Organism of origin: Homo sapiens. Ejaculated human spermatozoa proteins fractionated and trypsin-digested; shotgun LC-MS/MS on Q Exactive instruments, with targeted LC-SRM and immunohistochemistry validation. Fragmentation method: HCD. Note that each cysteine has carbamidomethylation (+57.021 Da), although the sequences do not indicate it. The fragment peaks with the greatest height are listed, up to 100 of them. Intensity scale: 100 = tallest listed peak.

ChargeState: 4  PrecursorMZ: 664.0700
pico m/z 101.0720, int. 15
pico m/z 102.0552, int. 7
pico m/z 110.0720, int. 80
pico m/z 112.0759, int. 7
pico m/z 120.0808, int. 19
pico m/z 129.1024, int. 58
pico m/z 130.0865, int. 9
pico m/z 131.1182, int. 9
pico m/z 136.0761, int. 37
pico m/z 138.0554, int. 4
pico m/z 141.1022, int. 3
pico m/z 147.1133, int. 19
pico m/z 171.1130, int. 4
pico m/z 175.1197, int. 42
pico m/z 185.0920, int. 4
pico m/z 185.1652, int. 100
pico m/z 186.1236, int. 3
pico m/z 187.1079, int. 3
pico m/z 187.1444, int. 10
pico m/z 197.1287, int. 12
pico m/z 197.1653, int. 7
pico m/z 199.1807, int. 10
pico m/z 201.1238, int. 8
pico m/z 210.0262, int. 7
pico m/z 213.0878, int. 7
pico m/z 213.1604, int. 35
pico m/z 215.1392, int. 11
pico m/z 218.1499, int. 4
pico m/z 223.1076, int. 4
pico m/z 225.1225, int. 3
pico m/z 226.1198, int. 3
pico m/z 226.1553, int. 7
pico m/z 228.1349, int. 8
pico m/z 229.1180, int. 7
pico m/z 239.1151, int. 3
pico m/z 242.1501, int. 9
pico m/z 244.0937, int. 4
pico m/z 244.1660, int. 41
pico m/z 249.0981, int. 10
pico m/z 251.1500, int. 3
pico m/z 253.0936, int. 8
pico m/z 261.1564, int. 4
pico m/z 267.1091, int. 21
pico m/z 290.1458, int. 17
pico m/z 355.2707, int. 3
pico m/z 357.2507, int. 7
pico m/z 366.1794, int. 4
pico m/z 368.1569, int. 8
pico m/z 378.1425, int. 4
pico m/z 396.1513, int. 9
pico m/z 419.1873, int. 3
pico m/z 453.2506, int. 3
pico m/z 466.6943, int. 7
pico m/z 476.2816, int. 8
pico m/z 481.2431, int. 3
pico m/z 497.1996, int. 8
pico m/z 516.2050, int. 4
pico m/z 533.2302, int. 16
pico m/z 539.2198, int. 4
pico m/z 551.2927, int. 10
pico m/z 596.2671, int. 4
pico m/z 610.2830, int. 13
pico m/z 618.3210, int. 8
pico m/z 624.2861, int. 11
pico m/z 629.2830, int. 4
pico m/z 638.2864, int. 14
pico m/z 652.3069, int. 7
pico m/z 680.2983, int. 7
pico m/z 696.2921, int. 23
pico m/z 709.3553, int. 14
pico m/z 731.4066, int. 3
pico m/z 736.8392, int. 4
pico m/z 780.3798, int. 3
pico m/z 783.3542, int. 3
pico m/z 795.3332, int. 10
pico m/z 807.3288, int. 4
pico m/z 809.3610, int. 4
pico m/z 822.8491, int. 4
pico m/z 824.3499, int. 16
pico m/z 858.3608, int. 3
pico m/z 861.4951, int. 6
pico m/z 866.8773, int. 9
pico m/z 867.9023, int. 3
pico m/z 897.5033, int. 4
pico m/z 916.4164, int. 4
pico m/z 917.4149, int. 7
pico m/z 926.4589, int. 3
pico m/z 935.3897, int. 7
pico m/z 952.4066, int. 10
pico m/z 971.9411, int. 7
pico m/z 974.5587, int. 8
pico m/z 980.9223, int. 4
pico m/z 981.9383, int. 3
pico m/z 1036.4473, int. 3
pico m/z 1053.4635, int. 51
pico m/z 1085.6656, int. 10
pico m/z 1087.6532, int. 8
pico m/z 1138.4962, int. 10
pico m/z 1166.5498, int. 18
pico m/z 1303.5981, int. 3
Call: IVITEHEVAQDDHLTQQYNEDR
Assignment confidence: high
Also possible: none
Modifications: none
Elemental formula: C112H173N33O42
Calculated mass: 2652.2416 Da
Mass error: +3.5 ppm
Matched intensity: 60%
Bonds covered: 15 of 21
Protein match: Semenogelin-2 (SEMG2, Q02383)
Observed mass: 2652.251 Da
Residues the ladder does not order: I1-V2, I3-H6, A9-D11
Ions assigned: 101.0720 immonium Q | 102.0552 immonium E | 110.0720 immonium H | 136.0761 immonium Y | 171.1130 int(VA) | 175.1197 y1 | 185.1652 a2 | 187.1444 int(IT-CO) | 197.1287 int(IT-H2O) | 201.1238 int(EV-CO) | 213.1604 b2 | 215.1392 int(IT) | 229.1180 int(EV) | 239.1151 int(EH-CO) | 244.0937 int(QD) | 249.0981 int(EH-H2O) | 251.1500 int(HL) | 253.0936 int(DH) | 267.1091 int(EH) | 290.1458 y2 | 366.1794 int(HEV) | 368.1569 int(TEH) | 378.1425 int(EHE-H2O) | 396.1513 int(EHE) | 419.1873 y3 | 481.2431 int(ITEH) | 497.1996 int(TEHE) | 516.2050 y4-NH3 | 533.2302 y4 | 618.3210 b11++ | 652.3069 y10++ | 696.2921 y5 | 807.3288 y6-NH3 | 822.8491 y13-NH3++ | 824.3499 y6 | 858.3608 y14-NH3++ | 866.8773 y14++ | 916.4164 y15++ | 935.3897 y7-NH3 | 952.4066 y7 | 971.9411 y16-H2O++ | 980.9223 y16++ | 1036.4473 y8-NH3 | 1053.4635 y8 | 1166.5498 y9 | 1303.5981 y10